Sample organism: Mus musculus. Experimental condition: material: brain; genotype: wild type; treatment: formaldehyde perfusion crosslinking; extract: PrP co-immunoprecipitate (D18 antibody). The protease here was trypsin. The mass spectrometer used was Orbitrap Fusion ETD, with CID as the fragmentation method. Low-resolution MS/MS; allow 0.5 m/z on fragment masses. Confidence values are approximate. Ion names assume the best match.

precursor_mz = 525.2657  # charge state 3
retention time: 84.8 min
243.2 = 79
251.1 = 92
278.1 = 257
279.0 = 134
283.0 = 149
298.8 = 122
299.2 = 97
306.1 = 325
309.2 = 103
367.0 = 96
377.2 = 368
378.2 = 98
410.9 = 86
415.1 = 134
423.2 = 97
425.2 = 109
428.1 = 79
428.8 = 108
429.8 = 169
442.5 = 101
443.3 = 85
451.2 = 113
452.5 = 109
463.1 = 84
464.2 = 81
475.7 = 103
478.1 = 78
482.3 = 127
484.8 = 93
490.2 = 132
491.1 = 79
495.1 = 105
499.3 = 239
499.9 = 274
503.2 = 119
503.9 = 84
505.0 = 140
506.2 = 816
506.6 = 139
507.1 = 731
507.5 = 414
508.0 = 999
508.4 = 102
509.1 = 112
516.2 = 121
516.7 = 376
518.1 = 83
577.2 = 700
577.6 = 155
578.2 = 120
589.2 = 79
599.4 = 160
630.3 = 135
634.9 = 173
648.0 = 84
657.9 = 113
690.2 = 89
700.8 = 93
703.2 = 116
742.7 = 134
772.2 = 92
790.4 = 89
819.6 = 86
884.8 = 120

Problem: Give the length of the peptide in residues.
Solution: Residue count: 14.

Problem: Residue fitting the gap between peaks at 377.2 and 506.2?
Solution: It works out to 129.0, which fits glutamate (E) (residue mass 129.0).

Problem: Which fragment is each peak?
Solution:
y2: 306.1
y3: 377.2
y4: 506.2
y5: 577.2
y6: 690.2
b9++: 499.3
b11++: 599.4
b12++: 634.9

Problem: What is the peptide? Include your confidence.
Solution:
  TPRPMTAELAEAMR (confidence 99%)

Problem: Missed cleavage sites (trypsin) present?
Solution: None present.